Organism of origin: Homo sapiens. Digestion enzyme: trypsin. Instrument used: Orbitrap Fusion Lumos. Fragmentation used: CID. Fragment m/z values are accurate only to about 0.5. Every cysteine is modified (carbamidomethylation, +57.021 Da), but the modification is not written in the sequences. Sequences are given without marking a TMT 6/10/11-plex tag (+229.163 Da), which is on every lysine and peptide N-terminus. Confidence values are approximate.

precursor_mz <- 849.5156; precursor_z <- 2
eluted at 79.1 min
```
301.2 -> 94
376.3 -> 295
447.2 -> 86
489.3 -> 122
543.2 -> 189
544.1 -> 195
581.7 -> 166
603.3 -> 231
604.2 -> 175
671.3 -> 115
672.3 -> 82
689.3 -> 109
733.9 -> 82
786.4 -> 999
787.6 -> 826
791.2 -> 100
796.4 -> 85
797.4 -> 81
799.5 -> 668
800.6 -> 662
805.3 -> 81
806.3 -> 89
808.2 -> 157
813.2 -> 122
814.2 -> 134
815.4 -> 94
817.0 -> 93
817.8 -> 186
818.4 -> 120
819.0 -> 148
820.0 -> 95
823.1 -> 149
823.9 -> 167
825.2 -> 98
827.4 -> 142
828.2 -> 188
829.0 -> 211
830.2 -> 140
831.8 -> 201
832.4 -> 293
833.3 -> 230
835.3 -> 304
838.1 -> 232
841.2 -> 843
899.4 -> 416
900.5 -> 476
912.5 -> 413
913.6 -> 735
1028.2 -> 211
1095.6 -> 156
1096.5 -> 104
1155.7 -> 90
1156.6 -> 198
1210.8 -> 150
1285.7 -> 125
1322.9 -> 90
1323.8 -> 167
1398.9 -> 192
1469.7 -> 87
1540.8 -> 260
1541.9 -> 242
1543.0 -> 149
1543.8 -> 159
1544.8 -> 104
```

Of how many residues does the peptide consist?
The peptide has 11 residues.

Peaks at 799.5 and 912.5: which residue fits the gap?
The peaks are 113.0 apart, matching leucine or isoleucine (L/I) with residue mass 113.1.

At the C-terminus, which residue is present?
The residue is lysine (K).

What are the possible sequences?
ALEQDLPVNIK
Certainty: 99%

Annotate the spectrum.
301.2,b1
376.3,y1
489.3,y2
543.2,b3
603.3,y3
671.3,b4
786.4,b5
799.5,y5
899.4,b6
912.5,y6
1095.6,b8
1096.5,b8 isotope
1155.7,y8

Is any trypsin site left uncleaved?
Missed cleavages: none.

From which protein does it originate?
Beta-Ala-His dipeptidase (CNDP1, Q96KN2), residues 182 to 192.